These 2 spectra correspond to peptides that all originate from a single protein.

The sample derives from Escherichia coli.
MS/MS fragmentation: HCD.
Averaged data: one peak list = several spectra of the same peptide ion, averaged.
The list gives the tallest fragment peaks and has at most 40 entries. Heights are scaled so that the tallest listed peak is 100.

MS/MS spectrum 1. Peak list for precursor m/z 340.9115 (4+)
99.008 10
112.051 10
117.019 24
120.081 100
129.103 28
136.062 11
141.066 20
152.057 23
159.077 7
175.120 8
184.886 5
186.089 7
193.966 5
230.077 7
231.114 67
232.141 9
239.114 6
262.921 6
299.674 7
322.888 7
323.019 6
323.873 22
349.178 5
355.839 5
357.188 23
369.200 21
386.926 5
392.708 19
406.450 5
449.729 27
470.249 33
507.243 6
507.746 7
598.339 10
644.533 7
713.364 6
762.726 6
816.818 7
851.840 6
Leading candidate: EFADNADKTHGR [99%]
Explained peaks:
  120.081 imm F
  175.120 y1
  186.089 int NA
  230.077 int DN
  232.141 y2
  239.114 int TH
  299.674 y5²⁺
  357.188 y6²⁺
  369.200 y3
  392.708 y7²⁺
  449.729 y8²⁺
  470.249 y4
  507.243 y9²⁺
  507.746 y9²⁺ isotope
  598.339 y5
  713.364 y6

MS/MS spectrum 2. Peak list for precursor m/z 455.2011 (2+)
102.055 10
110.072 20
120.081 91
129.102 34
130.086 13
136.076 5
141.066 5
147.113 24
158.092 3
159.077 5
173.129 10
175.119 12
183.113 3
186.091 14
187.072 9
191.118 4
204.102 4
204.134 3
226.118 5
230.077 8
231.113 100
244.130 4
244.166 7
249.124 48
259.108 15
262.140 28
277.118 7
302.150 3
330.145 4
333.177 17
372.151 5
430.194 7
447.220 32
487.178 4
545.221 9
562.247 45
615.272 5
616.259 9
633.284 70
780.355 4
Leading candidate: EFADNADK [99%]
Explained peaks:
  102.055 a1
  120.081 imm F
  129.102 y1-H2O
  130.086 y1-NH3
  147.113 y1
  158.092 int NA-CO
  159.077 int AD-CO
  186.091 int NA
  187.072 int AD
  230.077 int DN
  244.130 y2-H2O
  249.124 a2
  259.108 b2-H2O
  262.140 y2
  277.118 b2
  330.145 b3-H2O
  333.177 y3
  372.151 int ADNA
  430.194 y4-NH3
  447.220 y4
  545.221 y5-NH3
  562.247 y5
  615.272 y6-H2O
  616.259 y6-NH3
  633.284 y6
  780.355 y7

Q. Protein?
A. Respiratory nitrate reductase 1 alpha chain (narG, P09152).

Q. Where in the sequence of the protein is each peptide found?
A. EFADNADK (525-532), EFADNADKTHGR (525-536).

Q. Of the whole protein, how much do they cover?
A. Out of 1247 residues, 12; that is 1%.